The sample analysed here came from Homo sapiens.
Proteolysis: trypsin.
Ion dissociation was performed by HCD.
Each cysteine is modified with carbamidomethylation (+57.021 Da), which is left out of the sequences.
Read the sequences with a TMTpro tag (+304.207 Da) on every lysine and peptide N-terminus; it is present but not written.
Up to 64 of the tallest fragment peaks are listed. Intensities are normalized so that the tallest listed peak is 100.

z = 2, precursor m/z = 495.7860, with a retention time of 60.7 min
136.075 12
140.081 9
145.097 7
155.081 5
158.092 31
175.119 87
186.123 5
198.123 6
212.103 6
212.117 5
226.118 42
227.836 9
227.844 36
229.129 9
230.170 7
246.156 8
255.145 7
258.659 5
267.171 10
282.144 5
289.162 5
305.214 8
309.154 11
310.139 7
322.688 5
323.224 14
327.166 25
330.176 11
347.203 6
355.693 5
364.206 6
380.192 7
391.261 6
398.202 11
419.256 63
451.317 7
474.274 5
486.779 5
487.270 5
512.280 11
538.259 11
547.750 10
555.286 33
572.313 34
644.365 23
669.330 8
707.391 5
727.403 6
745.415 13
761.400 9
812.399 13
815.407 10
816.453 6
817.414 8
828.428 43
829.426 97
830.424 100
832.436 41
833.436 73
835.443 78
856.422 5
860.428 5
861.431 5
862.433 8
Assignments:
175.119: y1+ +R
246.156: y2+ +A
347.203: y3+ +T
572.313: y6+ +AGP
419.256: b1+ +N
644.365: b4+ +AGP
745.415: b5+ +T
816.453: b6+ +A
158.092: y1-NH3+
229.129: y2-NH3+
330.176: y3-NH3+
555.286: y6-NH3+
727.403: b5-H2O+
391.261: a1+
486.779: prec-H2O++
487.270: prec-NH3++
226.118: int. AGP
327.166: int. AGPT
305.214: whole tag
Match: NAGPTAR - strong, 85%
Modifications: only the fixed ones
Mass error: -0.4 ppm
Intensity explained: 36%
Bond coverage: 4 of 6
Protein match: C-X-C motif chemokine 16 (CXCL16, Q9H2A7)
Position in protein: 195-201
Taxon: Homo sapiens
Precursor neutral mass: 989.557 Da